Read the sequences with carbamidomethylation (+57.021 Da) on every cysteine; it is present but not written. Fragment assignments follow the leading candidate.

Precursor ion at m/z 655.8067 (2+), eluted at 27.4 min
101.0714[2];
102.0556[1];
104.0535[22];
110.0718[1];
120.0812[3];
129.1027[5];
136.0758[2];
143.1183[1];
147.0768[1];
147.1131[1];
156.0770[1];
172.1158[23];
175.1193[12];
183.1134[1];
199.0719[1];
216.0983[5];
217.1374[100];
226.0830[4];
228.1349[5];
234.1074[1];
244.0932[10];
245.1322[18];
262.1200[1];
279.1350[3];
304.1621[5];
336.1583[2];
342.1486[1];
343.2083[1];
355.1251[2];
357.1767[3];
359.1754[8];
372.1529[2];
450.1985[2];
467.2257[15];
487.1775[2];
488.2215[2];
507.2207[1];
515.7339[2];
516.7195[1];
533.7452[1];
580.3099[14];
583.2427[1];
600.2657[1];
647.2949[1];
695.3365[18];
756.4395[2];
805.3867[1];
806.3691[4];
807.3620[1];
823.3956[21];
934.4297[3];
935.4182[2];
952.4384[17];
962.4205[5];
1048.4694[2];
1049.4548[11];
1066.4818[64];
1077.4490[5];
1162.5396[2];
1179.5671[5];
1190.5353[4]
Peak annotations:
101.07,immonium Q
102.06,immonium E
104.05,immonium M
136.08,immonium Y
175.12,y1
216.10,int(NE-CO)
217.14,a2
226.08,int(NE-H2O)
228.13,int(IN)
244.09,int(NE)
245.13,b2
304.16,y2
342.15,b3-NH3
357.18,int(INE)
359.18,b3
372.15,int(NEQ)
450.20,y3-NH3
467.23,y3
487.18,int(NEQD)
488.22,b4
533.75,y8(2+)
580.31,y4
647.29,prec-NH3(2+)
695.34,y5
805.39,y6-H2O
806.37,y6-NH3
807.36,y6-NH3+i
823.40,y6
934.43,y7-H2O
935.42,y7-NH3
952.44,y7
1048.47,y8-H2O
1049.45,y8-NH3
1066.48,y8
1162.54,y9-NH3
1179.57,y9
Candidate peptides: {"MINEQDIYER": 0.99}
Modified residues: none
Formula: C55H87N15O20S
Intensity explained: 85%
Backbone bonds with an ion: 9 of 9
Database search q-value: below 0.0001
Observed mass: 1309.599 Da
Order not fixed by the main ion series: none

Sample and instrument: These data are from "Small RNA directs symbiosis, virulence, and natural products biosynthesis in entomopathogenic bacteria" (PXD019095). The sample was prepared from Photorhabdus laumondii. Digested with trypsin. MS instrument: Q Exactive.